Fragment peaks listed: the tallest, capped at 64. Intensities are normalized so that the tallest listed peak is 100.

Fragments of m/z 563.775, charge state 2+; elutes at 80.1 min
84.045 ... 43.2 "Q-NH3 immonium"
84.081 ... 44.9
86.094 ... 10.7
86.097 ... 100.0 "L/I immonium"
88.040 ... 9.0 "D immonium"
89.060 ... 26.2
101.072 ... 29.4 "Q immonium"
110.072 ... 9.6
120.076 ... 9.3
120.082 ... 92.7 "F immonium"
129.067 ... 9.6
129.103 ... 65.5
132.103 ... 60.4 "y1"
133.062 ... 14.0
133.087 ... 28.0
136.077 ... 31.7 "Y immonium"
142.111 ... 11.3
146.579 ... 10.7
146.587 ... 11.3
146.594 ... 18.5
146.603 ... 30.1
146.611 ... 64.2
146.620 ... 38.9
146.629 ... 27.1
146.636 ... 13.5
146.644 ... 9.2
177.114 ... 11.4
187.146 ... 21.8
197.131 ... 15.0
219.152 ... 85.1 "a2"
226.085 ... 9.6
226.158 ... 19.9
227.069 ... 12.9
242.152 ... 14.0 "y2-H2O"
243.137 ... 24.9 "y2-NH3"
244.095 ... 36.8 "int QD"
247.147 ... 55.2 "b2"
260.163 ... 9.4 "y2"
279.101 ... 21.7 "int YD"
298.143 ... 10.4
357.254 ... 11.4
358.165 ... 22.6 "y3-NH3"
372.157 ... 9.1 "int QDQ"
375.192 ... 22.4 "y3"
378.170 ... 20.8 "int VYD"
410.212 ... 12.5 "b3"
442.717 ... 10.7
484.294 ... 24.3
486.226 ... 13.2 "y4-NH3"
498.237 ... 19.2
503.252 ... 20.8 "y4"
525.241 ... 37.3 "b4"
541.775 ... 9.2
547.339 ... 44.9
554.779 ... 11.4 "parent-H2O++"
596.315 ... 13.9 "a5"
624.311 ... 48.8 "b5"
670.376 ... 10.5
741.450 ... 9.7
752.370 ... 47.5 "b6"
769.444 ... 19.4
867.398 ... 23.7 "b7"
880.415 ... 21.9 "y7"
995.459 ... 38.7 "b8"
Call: FVYDVQDQL (99%)
Formula: C52H75N11O17
Bond coverage: 7 of 8
Order not shown by the fragments: F1-V2

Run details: Organism of origin: Homo sapiens. Sample conditions: run type: fraction series; strain: SK-N-MC expressing HLA-A*02:01; material: cells; health: Ewing sarcoma; treatment: interferon gamma; dose: 100 IU/mL; time: 24 h; extract: HLA class I peptides (bb7.2 immunoprecipitation); fraction: 1. Digestion protocol: none (no protease). Instrument: Orbitrap Fusion (fragmentation by HCD).